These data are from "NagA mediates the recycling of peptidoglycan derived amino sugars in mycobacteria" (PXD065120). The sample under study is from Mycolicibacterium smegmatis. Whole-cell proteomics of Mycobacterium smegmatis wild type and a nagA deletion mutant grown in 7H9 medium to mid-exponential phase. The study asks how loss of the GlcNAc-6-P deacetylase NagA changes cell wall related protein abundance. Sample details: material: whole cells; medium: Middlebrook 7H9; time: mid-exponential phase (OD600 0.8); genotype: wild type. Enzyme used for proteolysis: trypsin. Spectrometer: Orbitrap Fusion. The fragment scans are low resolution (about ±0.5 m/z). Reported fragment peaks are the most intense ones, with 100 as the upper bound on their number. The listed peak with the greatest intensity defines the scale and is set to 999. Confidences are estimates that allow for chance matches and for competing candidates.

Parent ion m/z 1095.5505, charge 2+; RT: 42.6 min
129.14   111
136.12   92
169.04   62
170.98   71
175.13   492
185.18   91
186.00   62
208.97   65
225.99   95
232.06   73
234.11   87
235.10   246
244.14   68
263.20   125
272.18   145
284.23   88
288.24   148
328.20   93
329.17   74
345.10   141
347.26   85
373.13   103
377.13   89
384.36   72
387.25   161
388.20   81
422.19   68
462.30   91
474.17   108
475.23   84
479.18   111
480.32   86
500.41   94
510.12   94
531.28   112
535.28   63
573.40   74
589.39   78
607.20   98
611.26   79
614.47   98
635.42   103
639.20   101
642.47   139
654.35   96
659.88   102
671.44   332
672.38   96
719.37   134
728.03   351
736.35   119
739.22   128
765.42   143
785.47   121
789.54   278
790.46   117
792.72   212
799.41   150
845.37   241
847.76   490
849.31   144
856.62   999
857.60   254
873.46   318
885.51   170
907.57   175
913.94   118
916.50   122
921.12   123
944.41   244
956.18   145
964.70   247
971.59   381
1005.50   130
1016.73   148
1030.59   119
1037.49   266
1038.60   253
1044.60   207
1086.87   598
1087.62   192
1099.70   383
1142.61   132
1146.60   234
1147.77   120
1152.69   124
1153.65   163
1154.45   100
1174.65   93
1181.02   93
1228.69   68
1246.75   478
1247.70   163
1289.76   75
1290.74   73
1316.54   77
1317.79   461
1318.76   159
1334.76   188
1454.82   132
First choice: YVTDQEHAFQDGKGNLVIR, probability 99%
Modifications: none
Chemical formula: C96H148N28O31
Precursor error: -0.0 ppm
Bonds covered: 15 of 18
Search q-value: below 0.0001
Measured neutral mass: 2189.086 Da
Order not fixed by the main ion series: Y1-V2, T3-D4, G12-K13
Peak annotations: y1 = 175.13; a2 = 235.10; b2 = 263.20; y2 = 288.24; y3 = 387.25; b4 = 479.18; y4 = 500.41; b5-H2O = 589.39; b5 = 607.20; y5 = 614.47; y6 = 671.44; y6 M+1 = 672.38; b6-NH3 = 719.37; y13++ = 728.03; b6 = 736.35; y14++ = 792.72; a7 = 845.37; y8 = 856.62; y8 M+1 = 857.60; b7 = 873.46; a8 = 916.50; b8 = 944.41; y17++ = 964.70; y9 = 971.59; parent-H2O++ = 1086.87; y10 = 1099.70; y11-H2O = 1228.69; y11 = 1246.75; y11 M+1 = 1247.70; b11-H2O = 1316.54; y12 = 1317.79; y12 M+1 = 1318.76; b11 = 1334.76; y13 = 1454.82